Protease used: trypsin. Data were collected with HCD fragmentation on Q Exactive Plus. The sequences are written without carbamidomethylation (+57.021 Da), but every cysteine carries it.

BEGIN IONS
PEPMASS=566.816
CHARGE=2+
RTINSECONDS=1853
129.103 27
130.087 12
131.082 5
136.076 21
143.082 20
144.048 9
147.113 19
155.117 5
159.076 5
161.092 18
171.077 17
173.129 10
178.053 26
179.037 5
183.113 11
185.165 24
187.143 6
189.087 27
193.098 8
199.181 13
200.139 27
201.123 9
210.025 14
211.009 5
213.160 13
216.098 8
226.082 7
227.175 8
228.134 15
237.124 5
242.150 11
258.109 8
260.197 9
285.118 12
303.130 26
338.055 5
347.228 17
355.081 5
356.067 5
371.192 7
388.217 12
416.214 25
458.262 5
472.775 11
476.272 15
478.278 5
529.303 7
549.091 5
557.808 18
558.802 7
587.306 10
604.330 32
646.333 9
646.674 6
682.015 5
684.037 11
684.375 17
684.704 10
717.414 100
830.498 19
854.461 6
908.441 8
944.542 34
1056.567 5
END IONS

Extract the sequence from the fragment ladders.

Precursor record: m/z 566.816 | charge 2+ | neutral mass 1131.617 Da.

The y series is read from the C-terminus and starts from water plus a proton (19.018):
y1 147.113: +128.095 = K
y2 260.197: +113.084 = L/I
y3 347.228: +87.031 = S
y4 476.272: +129.044 = E
y5 604.330: +128.058 = Q
y6 717.414: +113.084 = L/I
y7 830.498: +113.084 = L/I
y8 944.542: +114.044 = N
Final y -> MH+: 188.08 = a gap (could be S + T, in either order)

b ions in order from the N-terminus, measured from a proton (1.007):
b2 189.087: +188.080 = a gap (could be G + M, or S + T, in either order)
b3 303.130: +114.043 = N
b4 416.214: +113.084 = L/I
b5 529.303: +113.089 = L/I

Putting the steps together: <188.080>NLLQESLK. This is not a full sequence. Any L could be I.

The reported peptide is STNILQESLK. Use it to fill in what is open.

The gap of 188.080 is ST, calculated 188.080.
Calculated mass 1131.614 Da; observed 1131.617 Da.

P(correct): 99%
Fragment assignments: 147.11 y1 +K, 260.20 y2 +L, 347.23 y3 +S, 476.27 y4 +E, 604.33 y5 +Q, 717.41 y6 +L, 830.50 y7 +I, 944.54 y8 +N, 472.78 y8^2, 189.09 b2 +ST, 303.13 b3 +N, 416.21 b4 +I, 529.30 b5 +L, 129.10 y1-18, 130.09 y1-17, 458.26 y4-18, 587.31 y5-17, 171.08 b2-18, 285.12 b3-18, 161.09 a2, 388.22 a4, 557.81 prec-18^2, 173.13 int SL-28, 183.11 int SL-18, 199.18 int IL-28, 200.14 int NI-28, 201.12 int SL, 216.10 int TN, 227.18 int IL, 228.13 int NI, 242.15 int LQ, 258.11 int QE, 371.19 int LQE